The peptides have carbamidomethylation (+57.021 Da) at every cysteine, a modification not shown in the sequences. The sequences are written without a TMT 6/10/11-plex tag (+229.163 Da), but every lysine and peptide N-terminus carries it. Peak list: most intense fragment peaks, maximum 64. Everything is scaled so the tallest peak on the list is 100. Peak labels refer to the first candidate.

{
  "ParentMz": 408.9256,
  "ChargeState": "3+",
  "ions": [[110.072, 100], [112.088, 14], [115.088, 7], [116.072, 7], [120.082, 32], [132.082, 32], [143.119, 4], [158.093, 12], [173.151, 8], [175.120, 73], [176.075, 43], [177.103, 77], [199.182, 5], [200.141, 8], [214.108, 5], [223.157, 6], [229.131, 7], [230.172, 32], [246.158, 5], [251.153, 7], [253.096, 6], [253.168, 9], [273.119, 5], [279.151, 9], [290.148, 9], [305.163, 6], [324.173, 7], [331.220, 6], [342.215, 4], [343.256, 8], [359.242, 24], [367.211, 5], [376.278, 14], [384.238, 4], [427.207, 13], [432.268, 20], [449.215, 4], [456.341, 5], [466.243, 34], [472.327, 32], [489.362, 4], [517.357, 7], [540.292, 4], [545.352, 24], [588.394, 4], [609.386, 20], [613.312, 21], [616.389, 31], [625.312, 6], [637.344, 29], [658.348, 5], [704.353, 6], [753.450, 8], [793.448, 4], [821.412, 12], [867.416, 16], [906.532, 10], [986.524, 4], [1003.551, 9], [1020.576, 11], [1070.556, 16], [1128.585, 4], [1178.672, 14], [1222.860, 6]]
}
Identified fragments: 175.120 = y1+, 246.158 = y2+, 359.242 = y3+, 472.327 = y4+, 609.386 = y5+, 331.220 = b1+, 432.268 = b2+, 545.352 = b3+, 616.389 = b4+, 753.450 = b5+, 158.093 = y1-NH3+, 229.131 = y2-NH3+, 342.215 = y3-NH3+, 517.357 = a3+, 588.394 = a4+, 110.072 = H immonium, 112.088 = R-NH3 immonium, 230.172 = tag ion
Potential peptides:
  TTLAHIIAR (very strong)
Modifications: only the fixed ones | Molecular formula: C52[13C]4H98N15[15N]O14 | Calculated monoisotopic mass: 1223.7553 Da | Precursor mass error: -0.3 ppm | Backbone bonds with an ion: 8 of 8 | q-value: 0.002 | Organism: Cupriavidus necator | Order not fixed by the main ion series: none

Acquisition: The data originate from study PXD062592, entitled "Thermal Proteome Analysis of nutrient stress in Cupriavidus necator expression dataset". Species of origin: Cupriavidus necator H16. The sample: strain: H16; material: cells. Protease: trypsin. The mass spectrometer used for acquisition was Q Exactive. Peaks come from MaxQuant's processed lists, in which most multiply charged fragments are given as 1+.